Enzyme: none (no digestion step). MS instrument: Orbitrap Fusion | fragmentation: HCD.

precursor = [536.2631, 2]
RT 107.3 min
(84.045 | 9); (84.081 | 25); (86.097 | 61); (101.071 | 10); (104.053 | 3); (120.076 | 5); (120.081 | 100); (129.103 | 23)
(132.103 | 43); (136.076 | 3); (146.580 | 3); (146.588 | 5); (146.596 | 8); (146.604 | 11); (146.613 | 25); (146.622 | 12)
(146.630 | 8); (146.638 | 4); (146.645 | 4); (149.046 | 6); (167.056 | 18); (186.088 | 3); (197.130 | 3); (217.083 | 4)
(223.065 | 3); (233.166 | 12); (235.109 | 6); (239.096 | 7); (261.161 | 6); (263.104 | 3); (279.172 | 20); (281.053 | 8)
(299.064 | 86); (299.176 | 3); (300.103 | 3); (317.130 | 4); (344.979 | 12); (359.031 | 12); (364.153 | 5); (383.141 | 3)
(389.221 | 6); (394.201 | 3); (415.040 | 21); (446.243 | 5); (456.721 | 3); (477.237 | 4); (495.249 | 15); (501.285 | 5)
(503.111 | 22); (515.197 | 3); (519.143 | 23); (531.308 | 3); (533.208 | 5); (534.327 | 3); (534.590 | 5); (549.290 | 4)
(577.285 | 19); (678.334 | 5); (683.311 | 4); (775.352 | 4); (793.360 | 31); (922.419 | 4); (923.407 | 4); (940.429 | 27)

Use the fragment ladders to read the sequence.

The neutral mass is 1070.512 Da for the 2+ precursor at m/z 536.2631.

Stepping through the y ions from the C-terminus, beginning from water plus a proton (19.018):
y1 132.103: +113.085 = L/I
y2 279.172: +147.069 = F
y3 394.201: +115.029 = D
y4 495.249: +101.048 = T
y6 683.311: +188.062 = perhaps G + M, or S + T (order unknown)
Subtract the last y ion from the whole peptide (MH+): 388.21 = a gap (residues unknown)

b ions: N-terminus first, starting mass one proton (1.007):
b2 261.161: +260.154 = perhaps F + L/I (order unknown)
b3 389.221: +128.060 = Q
b4 446.243: +57.022 = G
b5 577.285: +131.042 = M
b6 678.334: +101.049 = T
b7 793.360: +115.026 = D
b8 940.429: +147.069 = F
Delta (MH+ - H2O - last b): 113.08 = L/I

Sequence with mass gaps: <gap 260.154>QGMTDFL. L is written for L/I.

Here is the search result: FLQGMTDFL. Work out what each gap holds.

260.154 Da is FL, whose residues add up to 260.152.
The peptide's calculated mass is 1070.511 Da.

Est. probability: 0.99
Interpreted peaks: 120.081 (F immonium); 86.097 (L/I immonium); 132.103 (y1); 793.360 (b7); 940.429 (b8); 279.172 (y2); 577.285 (b5); 495.249 (y4); 233.166 (a2); 101.071 (Q immonium); 84.045 (Q-NH3 immonium); 389.221 (b3); 261.161 (b2); 235.109 (DF-CO internal); 364.153 (TDF internal); 678.334 (b6); 446.243 (b4); 923.407 (b8-NH3); 217.083 (TD internal); 477.237 (y4-H2O); 549.290 (a5); 922.419 (b8-H2O); 683.311 (y6); 317.130 (QGM internal); 775.352 (b7-H2O); 299.176 (LQG internal); 263.104 (DF internal); 394.201 (y3); 104.053 (M immonium); 186.088 (QG internal)